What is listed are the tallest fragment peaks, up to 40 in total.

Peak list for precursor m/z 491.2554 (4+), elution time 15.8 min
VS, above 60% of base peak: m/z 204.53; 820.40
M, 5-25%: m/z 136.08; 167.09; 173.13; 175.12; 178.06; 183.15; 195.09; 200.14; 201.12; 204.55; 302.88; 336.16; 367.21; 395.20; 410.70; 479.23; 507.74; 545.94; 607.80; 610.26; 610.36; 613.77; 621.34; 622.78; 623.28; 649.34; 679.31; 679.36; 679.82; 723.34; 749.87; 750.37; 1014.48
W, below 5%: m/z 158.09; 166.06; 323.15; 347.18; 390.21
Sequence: VNIHGGAVSLGHPIGM[Dioxidation]SGAR
Probability: 0.90
Mods: dioxidation on M16
Chemical formula: C82H136N28O26S
Precursor error: +1.2 ppm
Share of listed intensity explained: 61%
Backbone bonds with an ion: 11 of 19
From protein: Acetyl-CoA acetyltransferase, mitochondrial (Acat1, Q8QZT1)
Location: 371-390
Precursor neutral mass: 1960.992 Da
Peaks accounted for:
y1-NH3	158.09
internal HG-CO	167.09
internal SL-CO	173.13
y1	175.12
internal HG	195.09
internal SL	201.12
internal HGGA	323.15
y4	390.21
internal SLGH	395.20
y8(2+)	410.70
y9(2+)	479.23
y10(2+)	507.74
y17(3+)	545.94
y12(2+)	607.80
y6	610.26
a7	621.34
b7	649.34
y7	723.34
y16(2+)	749.87
y16(2+) 13C	750.37
y8	820.40
y10	1014.48

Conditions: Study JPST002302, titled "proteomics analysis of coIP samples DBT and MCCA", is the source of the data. This sample is of Mus musculus origin. Proteolysis: trypsin. Mass spectrometer: Q Exactive. Fragmentation method: HCD.